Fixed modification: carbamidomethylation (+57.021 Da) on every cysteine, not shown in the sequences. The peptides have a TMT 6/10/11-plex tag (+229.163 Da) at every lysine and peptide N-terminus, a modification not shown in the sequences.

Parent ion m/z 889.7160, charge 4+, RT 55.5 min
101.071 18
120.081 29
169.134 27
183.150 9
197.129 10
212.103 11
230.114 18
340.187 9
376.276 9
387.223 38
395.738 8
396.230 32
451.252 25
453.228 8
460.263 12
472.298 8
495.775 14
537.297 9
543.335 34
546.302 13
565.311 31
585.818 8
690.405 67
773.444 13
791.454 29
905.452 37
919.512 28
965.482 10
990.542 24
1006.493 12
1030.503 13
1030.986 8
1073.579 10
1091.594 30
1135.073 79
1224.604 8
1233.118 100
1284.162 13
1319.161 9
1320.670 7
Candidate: LEAFTQATPVPLEFVQQAQSLTPQDYNLR with a sodium ion in place of a proton (+21.982 Da) (unlocalised)
Assignment confidence: weak
Not ruled out: none found
Observed mass: 3554.835 Da
Fragment annotation: 101.071 = Imm-Q, 120.081 = Imm-F, 169.134 = internal PV-28, 197.129 = internal PV, 212.103 = internal TQ-18, 230.114 = internal TQ, 453.228 = y7^2+, 472.298 = b2, 543.335 = b3, 565.311 = y4, 690.405 = b4, 773.444 = b5-18, 791.454 = b5, 905.452 = y7, 919.512 = b6, 990.542 = b7, 1006.493 = y8, 1073.579 = b8-18, 1091.594 = b8, 1135.073 = y19^2+, 1224.604 = y21-17^2+, 1233.118 = y21^2+, 1319.161 = y23^2+

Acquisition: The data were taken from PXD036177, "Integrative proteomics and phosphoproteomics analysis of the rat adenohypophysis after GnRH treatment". Sample: Rattus norvegicus. Recorded for this sample: material: adenohypophysis; multiplexed conditions: negative control and GnRH (gonadorelin) treated. Protein cleavage by trypsin. Instrument used: Q Exactive HF. Fragmentation used: HCD.